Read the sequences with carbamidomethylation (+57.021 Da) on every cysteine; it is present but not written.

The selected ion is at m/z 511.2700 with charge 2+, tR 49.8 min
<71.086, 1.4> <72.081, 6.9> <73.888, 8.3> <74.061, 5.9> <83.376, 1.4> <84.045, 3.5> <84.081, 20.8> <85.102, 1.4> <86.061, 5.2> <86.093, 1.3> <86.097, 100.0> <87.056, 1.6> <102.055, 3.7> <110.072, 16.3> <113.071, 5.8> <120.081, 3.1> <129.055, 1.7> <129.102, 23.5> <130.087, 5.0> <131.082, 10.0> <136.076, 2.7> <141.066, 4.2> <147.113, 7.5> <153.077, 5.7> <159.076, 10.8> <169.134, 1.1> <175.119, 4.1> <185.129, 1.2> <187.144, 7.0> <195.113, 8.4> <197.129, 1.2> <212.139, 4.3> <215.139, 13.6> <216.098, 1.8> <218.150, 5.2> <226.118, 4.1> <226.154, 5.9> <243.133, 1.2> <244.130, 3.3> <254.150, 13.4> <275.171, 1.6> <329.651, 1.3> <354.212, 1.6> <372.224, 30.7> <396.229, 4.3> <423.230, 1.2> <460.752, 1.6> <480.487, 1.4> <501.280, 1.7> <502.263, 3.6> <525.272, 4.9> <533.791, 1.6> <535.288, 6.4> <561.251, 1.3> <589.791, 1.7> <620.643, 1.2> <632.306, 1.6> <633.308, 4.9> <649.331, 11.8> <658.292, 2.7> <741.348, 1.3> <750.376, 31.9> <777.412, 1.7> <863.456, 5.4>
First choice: GTITNYPGAK [99%]
Molecular formula: C45H72N12O15 | Intensity explained: 73% | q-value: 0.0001 | Species: Nematostella vectensis
Ion assignments:
- imm. L/I, 86.097
- y7, 750.376
- y4, 372.224
- y1-H2O, 129.102
- imm. K-NH3, 84.081
- internal TI, 215.139
- b3-H2O, 254.150
- y6, 649.331
- b2, 159.076
- a2, 131.082
- y1, 147.113
- internal TI-CO, 187.144
- y5, 535.288
- imm. T, 74.061
- y8, 863.456
- y2, 218.150
- y1-NH3, 130.087
- b2-H2O, 141.066
- internal PGA, 226.118
- prec-H2O++, 502.263
- imm. Y, 136.076
- internal TN, 216.098
- b6-H2O, 632.306
- imm. N, 87.056
- y3, 275.171
- y4-H2O, 354.212
- internal TI-H2O, 197.129
- y8-H2O++, 423.230

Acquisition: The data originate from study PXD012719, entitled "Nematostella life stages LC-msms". The sample comes from Nematostella vectensis. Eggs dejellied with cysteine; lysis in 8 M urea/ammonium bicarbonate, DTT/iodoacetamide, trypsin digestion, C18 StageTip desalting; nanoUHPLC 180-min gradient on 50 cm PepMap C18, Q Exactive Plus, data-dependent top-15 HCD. Digest: trypsin. Fragmented by HCD.